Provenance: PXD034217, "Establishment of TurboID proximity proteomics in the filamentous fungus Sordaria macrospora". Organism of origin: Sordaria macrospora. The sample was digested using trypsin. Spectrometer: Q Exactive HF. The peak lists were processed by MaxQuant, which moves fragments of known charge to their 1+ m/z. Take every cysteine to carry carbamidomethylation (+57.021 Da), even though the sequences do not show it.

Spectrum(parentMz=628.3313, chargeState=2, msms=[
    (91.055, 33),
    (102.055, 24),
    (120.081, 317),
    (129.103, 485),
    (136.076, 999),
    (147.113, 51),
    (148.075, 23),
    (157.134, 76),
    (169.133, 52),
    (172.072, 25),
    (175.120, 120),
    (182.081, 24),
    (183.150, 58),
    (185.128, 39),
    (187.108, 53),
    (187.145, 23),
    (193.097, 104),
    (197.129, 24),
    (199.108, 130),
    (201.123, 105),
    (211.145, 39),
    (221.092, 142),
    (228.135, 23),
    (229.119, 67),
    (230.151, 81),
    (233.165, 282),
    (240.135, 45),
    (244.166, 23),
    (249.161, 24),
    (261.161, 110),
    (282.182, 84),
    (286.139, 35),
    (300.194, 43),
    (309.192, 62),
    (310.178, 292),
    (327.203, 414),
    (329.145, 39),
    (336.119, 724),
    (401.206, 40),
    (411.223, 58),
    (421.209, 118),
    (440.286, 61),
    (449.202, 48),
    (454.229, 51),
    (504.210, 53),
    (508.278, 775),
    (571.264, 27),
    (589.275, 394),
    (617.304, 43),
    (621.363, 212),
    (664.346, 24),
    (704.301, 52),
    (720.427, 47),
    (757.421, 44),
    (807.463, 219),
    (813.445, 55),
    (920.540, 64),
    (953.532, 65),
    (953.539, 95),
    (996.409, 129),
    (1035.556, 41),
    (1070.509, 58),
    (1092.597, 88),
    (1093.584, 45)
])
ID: YGDLSVLPTKY
Est. probability: 0.99
Mass error: -1.2 ppm; Explained intensity: 64%; Backbone bonds with an ion: 10 of 10; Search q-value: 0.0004; Protein match: Pyruvate carboxylase (SMACR_05967, A0A8S8ZUM7); Location: 996-1006; Precursor neutral mass: 1254.648 Da; Residues the ladder does not order: none
Peak assignments:
y1: 182.081
y2: 310.178
y3: 411.223
y4: 508.278
y5: 621.363
y6: 720.427
y7: 807.463
y8: 920.540
y9: 1035.556
y10: 1092.597
b2: 221.092
b3: 336.119
b4: 449.202
b6-H2O: 617.304
a2: 193.097
a4: 421.209
internal-LP-CO: 183.150
internal-SV: 187.108
internal-PT: 199.108
internal-LS: 201.123
internal-LP: 211.145
internal-DL: 229.119
internal-TK: 230.151
internal-LSV-H2O: 282.182
internal-GDL: 286.139
internal-LSV: 300.194
internal-PTK-H2O: 309.192
internal-PTK: 327.203
internal-LPTK: 440.286
imm. Y: 136.076